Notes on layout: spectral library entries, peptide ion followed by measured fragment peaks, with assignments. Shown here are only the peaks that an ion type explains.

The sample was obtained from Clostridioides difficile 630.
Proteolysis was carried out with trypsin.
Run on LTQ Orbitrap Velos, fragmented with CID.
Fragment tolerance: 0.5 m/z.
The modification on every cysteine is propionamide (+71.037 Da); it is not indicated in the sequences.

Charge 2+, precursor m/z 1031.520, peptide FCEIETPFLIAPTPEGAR
451.11	32	b3
529.33	69	y5
564.31	31	b4
693.30	34	b5
727.36	480	y7
728.47	115	y7 M+1
776.40	76	b6-H2O
794.45	120	b6
798.44	999	y8
799.40	217	y8 M+1
911.52	187	y9
912.49	53	y9 M+1
1022.71	28	parent-H2O++
1024.62	49	y10
1133.64	50	b9-H2O
1151.51	141	b9
1152.56	85	b9 M+1
1171.53	40	y11
1246.58	149	b10-H2O
1247.74	113	b10-H2O M+1
1264.65	549	b10
1265.69	281	b10 M+1
1268.73	481	y12
1269.71	331	y12 M+1
1307.73	53	a11
1317.59	118	b11-H2O
1318.75	34	b11-H2O M+1
1335.71	248	b11
1336.73	140	b11 M+1
1369.82	140	y13
1370.78	97	y13 M+1
1498.90	77	y14
1499.89	67	y14 M+1
1533.84	35	b13
1611.92	48	y15
1741.05	33	y16
Confidence in the match: near certain

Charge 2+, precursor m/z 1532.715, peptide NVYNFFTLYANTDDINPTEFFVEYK
685.37	281	y5
785.36	116	b6
832.59	123	y6
886.53	88	b7
999.57	147	b8
1145.58	246	b9-NH3
1146.55	119	b9-NH3 M+1
1159.74	357	y9
1160.73	256	y9 M+1
1273.68	999	y10
1274.73	503	y10 M+1
1501.82	248	y12
1502.81	110	y12 M+1
1616.80	108	y13
1660.94	73	b14-H2O
1773.94	271	b15-H2O
1791.96	376	b15
1792.95	298	b15 M+1
1831.97	831	y15
1832.95	290	y15 M+1
1885.86	79	y16-NH3
1902.95	508	y16
1903.92	614	y16 M+1
Confidence in the match: near certain

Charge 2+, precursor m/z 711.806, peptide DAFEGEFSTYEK
334.14	125	b3
439.22	88	y3
463.22	173	b4
540.33	142	y4
618.82	632	y10++
627.31	304	y5
649.28	165	b6
702.90	293	parent-H2O++
774.38	406	y6
796.44	148	b7
883.51	155	b8
903.45	151	y7
960.44	999	y8
1089.53	463	y9
1276.44	120	b11
Confidence in the match: near certain

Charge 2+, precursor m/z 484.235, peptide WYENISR
175.04	21	y1
262.14	86	y2
322.17	163	a2
350.17	105	b2
375.35	22	y3
475.72	999	parent-H2O++
489.33	35	y4
576.25	32	b4-NH3
618.35	428	y5
619.38	23	y5 M+1
689.22	61	b5-NH3
706.36	22	b5
781.42	84	y6
Confidence in the match: near certain

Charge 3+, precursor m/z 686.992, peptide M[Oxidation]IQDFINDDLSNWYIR
288.28	135	y2
389.17	80	b3
419.90	108	y6++
451.32	398	y3
452.35	104	y3 M+1
504.32	69	b4
525.00	66	y8-H2O++
554.99	103	b9++
611.50	287	b10++
637.43	327	y4
638.40	105	y4 M+1
648.36	176	y10++
651.28	295	b5
652.39	102	b5 M+1
655.00	342	b11++
751.44	500	y5
752.44	162	y5 M+1
764.39	578	b6
765.43	211	b6 M+1
796.15	95	b13-H2O++
805.13	878	b13++
838.48	999	y6
839.58	384	y6 M+1
886.70	814	b14++
900.05	86	y14++
942.91	513	b15++
951.69	88	y7
952.69	66	y7 M+1
993.48	91	b8
1066.70	60	y8
1108.61	607	b9
1109.50	245	b9 M+1
1221.72	82	b10
1222.66	70	b10 M+1
1422.73	73	b12
1423.77	67	b12 M+1
Confidence in the match: near certain